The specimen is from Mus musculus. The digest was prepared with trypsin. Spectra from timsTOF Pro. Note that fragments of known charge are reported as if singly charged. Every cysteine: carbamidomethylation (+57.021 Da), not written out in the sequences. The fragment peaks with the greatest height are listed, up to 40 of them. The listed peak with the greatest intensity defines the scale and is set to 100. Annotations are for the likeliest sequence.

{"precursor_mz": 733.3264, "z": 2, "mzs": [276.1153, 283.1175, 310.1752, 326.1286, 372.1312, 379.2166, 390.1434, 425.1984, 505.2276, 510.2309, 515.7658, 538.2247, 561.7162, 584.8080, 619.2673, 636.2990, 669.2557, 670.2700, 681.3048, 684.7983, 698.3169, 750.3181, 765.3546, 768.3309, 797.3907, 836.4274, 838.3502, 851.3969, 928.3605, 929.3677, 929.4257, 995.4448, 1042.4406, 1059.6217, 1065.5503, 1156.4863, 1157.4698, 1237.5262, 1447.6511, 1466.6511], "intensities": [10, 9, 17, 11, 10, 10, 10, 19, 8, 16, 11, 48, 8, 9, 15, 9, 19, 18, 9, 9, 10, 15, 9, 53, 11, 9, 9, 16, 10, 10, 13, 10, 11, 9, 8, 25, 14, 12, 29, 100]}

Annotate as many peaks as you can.
310.1752 -> y2; 326.1286 -> b3-H2O; 425.1984 -> y3; 510.2309 -> a5; 538.2247 -> b5; 619.2673 -> y10++; 669.2557 -> b6; 698.3169 -> y5; 750.3181 -> b7-H2O; 768.3309 -> b7; 797.3907 -> y6; 928.3605 -> b8; 929.3677 -> b8 iso1; 1156.4863 -> b10; 1237.5262 -> y10

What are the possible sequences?
* DIDGHMVCLDKY 99%

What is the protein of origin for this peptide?
Phospholipid hydroperoxide glutathione peroxidase GPX4 (Gpx4, O70325), residues 48 to 59.

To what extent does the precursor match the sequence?
Compared with the calculated m/z (733.3261), the error amounts to +0.3 ppm.